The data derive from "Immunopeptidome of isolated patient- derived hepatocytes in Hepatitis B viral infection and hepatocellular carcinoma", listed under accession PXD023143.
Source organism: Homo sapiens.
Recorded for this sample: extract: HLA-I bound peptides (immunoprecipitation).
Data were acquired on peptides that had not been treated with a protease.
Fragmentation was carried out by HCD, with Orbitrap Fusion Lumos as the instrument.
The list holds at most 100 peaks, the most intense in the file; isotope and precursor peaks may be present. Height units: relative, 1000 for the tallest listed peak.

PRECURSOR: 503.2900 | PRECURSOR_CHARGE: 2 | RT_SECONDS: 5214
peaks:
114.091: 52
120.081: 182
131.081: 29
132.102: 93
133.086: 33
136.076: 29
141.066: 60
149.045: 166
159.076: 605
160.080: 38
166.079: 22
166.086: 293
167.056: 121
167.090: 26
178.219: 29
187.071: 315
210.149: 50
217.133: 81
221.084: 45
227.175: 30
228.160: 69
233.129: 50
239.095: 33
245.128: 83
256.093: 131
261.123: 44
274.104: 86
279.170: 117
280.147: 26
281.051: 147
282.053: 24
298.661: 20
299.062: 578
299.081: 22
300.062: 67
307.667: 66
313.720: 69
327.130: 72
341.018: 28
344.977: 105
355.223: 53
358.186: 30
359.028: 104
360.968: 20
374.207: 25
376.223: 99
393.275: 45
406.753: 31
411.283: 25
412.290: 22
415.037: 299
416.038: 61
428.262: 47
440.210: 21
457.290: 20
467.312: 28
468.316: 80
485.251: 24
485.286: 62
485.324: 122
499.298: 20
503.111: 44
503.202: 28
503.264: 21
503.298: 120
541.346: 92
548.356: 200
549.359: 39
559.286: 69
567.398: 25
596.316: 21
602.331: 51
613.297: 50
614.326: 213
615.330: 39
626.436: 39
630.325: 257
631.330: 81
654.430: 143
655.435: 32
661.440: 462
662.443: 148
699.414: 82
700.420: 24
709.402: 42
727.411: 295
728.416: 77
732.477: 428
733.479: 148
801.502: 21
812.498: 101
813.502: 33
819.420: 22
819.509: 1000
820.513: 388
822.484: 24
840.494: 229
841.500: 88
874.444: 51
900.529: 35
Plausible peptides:
1. DASALRILF | 0.99
Molecular formula: C46H76N12O13 | Calculated mass: 1004.5655 Da | Mass error: -0.0 ppm | Matched intensity: 58% | Cleavages seen: 7 of 8 | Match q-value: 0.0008 | From protein: Exportin-2 (CSE1L, P55060) | Precursor neutral mass: 1004.565 Da | Stretches of unproven order: D1-A2
Peaks accounted for: 166.086 -> y1, 279.170 -> y2, 548.356 -> y4, 661.440 -> y5, 732.477 -> y6, 819.509 -> y7, 187.071 -> b2, 274.104 -> b3, 614.326 -> b6, 307.667 -> b6^2, 727.411 -> b7, 840.494 -> b8, 801.502 -> y7-H2O, 256.093 -> b3-H2O, 327.130 -> b4-H2O, 440.210 -> b5-H2O, 596.316 -> b6-H2O, 298.661 -> b6-H2O^2, 709.402 -> b7-H2O, 822.484 -> b8-H2O, 159.076 -> a2, 699.414 -> a7, 812.498 -> a8, 227.175 -> internal IL, 428.262 -> internal SALR, 120.081 -> imm. F, 160.080 -> a2 isotope, 167.090 -> y1 isotope, 549.359 -> y4 isotope, 615.330 -> b6 isotope, 662.443 -> y5 isotope, 700.420 -> a7 isotope, 728.416 -> b7 isotope, 733.479 -> y6 isotope, 813.502 -> a8 isotope, 820.513 -> y7 isotope, 841.500 -> b8 isotope